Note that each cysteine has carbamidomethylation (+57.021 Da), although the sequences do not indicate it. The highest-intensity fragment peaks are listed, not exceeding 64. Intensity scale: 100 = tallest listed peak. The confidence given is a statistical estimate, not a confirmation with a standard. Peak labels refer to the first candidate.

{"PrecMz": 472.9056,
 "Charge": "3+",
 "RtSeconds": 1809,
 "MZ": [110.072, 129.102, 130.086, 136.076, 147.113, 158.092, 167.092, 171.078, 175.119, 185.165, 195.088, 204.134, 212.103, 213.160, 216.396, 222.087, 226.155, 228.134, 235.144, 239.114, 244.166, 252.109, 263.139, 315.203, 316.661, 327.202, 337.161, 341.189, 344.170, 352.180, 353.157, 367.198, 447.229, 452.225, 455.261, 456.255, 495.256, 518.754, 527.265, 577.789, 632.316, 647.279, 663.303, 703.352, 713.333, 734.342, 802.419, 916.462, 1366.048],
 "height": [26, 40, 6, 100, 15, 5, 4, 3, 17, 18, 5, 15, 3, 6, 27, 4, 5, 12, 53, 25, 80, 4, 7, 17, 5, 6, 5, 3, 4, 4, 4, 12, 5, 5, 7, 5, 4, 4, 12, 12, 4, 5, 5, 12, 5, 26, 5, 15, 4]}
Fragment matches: imm(Y) 136.08 | a2 235.14 | y1-H2O 129.10 | imm(H) 110.07 | int(TH) 239.11 | y1 147.11 | y2 204.13 | y8 916.46 | y9^2+ 527.27 | y6 703.35 | y3 367.20 | y10^2+ 577.79 | b2 263.14 | y1-NH3 130.09 | int(VTHN) 452.23 | int(AHQ) 337.16 | y7 802.42 | y5^2+ 316.66 | int(HN) 252.11 | y4 495.26 | y6^2+ 352.18 | int(THN) 353.16 | y5 632.32 | y9-NH3^2+ 518.75
Suggested sequence: YVTHNVAHQYGK
Posterior probability: 0.99
Alternatives: n/a
Modified residues: none
Error: +0.3 ppm
Backbone bonds with an ion: 10 of 11
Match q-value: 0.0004
Measured neutral mass: 1415.695 Da
Order taken from the database: Y1-V2

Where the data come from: Conditions of this sample: organism: microbial mat metagenome (Epsilon- and Gammaproteobacteria); material: filamentous microbial biofilm; setting: shallow-water marine gas vent, about 3 m depth; extract: total protein, Laemmli buffer and urea, in-gel trypsin digest; method: label-free nanoLC-MS/MS, C18, Q Exactive HF, data-dependent acquisition. The protease used was trypsin.